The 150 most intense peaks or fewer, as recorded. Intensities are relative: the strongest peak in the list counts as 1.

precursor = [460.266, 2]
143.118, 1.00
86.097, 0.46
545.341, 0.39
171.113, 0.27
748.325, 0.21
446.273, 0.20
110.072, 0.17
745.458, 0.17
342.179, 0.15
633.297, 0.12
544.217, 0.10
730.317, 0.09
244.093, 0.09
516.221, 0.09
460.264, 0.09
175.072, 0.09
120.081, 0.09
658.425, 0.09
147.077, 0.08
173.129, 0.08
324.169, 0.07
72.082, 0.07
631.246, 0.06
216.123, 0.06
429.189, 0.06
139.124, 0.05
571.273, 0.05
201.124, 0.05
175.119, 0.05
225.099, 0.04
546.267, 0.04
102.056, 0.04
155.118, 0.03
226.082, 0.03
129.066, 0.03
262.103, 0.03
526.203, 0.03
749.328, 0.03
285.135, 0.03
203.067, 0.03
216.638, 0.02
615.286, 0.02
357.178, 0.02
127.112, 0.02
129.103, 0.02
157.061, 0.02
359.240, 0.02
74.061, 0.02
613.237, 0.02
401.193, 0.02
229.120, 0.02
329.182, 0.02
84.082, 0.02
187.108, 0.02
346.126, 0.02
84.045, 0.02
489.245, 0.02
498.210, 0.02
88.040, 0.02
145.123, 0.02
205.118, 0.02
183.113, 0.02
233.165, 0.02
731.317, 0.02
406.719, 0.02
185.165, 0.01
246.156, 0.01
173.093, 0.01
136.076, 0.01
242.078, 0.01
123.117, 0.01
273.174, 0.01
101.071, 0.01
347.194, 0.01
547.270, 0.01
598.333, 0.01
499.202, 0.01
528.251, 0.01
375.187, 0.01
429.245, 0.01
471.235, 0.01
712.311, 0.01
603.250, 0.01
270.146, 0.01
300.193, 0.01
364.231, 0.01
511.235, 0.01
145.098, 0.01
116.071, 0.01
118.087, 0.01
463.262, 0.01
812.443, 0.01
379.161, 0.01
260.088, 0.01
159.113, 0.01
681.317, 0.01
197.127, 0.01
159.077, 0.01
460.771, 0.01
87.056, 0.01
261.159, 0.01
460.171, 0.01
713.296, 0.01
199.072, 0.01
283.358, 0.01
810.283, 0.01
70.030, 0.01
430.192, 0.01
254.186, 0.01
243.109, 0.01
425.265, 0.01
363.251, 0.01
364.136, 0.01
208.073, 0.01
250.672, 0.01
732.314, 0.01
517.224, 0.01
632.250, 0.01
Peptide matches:
- SSSIVSLAR | 0.99
Mods: none; Elemental formula: C38H70N12O14; Theoretical neutral mass: 918.5134 Da; Bonds covered: 7 of 8; Observed mass: 918.517 Da
Fragment matches:
175.12 y1
246.16 y2
359.24 y3
446.27 y4
545.34 y5
273.17 y5^2
658.43 y6
745.46 y7
175.07 b2
262.10 b3
375.19 b4
429.25 y4-NH3
364.23 y7-H2O^2
157.06 b2-H2O
244.09 b3-H2O
357.18 b4-H2O
147.08 a2
347.19 a4
460.26 precursor^2
300.19 int. SIV
72.08 V immonium
86.10 L/I immonium

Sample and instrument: In terms of species, the sample is from Homo sapiens. Conditions of this sample: extract: MHC class I immunoprecipitated peptides. Take into account that no protease digestion was applied to these peptides. Measured on orbitrap.